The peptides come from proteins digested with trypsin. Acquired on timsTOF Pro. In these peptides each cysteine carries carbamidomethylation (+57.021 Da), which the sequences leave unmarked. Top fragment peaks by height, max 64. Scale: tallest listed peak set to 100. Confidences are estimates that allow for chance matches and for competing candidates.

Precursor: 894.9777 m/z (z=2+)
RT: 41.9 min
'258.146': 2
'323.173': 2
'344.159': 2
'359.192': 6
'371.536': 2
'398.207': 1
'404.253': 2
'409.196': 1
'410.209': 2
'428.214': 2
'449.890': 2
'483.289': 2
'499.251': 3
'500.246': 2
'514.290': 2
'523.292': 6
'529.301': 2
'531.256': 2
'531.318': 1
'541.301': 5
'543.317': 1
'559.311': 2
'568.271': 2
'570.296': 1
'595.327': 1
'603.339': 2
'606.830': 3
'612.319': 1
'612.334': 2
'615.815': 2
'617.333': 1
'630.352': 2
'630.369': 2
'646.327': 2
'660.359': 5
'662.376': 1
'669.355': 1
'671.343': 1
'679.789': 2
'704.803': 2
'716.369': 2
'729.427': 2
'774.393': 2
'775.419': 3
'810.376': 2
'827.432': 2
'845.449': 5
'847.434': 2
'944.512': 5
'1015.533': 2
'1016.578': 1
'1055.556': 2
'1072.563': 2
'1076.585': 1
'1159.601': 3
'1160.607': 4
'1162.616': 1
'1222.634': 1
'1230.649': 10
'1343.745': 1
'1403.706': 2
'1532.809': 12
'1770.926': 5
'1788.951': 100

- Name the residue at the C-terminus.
  K = lysine.

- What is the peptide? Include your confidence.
  SAVTSLASQVANQQKEK, confident, 99%

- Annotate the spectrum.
  404.25 is y3; 660.36 is y5; 1072.56 is y9; 1159.60 is y10; 1230.65 is y11; 615.82 is y11^2+; 1343.75 is y12; 258.15 is b3; 359.19 is b4; 559.31 is b6; 630.35 is b7; 845.45 is b9; 944.51 is b10; 1015.53 is b11; 514.29 is y4-18; 1055.56 is y9-17; 606.83 is y11-18^2+; 428.21 is b5-18; 541.30 is b6-18; 612.33 is b7-18; 827.43 is b9-18; 531.32 is a6; 1788.95 is parent

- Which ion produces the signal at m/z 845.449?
  m/z 845.449 represents b9, namely the first 9 residues (SAVTSLASQ), charge 1+.

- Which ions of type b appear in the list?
  b3, b4, b6, b7, b9, b10 and b11.

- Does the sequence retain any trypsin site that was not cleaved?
  1 found, after K15.

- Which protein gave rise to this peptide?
  AsmA-like C-terminal region (SAMN05444388_101196, A0A1M5G061), residues 798 to 814; the same sequence is also encoded elsewhere (other genes: 1).